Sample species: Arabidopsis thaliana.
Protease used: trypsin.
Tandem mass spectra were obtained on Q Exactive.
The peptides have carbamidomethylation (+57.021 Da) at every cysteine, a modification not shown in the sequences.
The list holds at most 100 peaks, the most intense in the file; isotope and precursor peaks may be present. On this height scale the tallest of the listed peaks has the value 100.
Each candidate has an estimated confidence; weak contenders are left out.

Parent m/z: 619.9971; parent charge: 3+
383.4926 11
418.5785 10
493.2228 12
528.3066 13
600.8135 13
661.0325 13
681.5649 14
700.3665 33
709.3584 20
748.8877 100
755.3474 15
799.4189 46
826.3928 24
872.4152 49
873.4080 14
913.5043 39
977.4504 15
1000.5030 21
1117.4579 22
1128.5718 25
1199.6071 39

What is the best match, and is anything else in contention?
LFTPSLAQKYEELYR - 0.99

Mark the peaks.
709.3584 → y5
872.4152 → y6
1000.5030 → y7
1128.5718 → y8
1199.6071 → y9
700.3665 → y11(2+)
748.8877 → y12(2+)
799.4189 → y13(2+)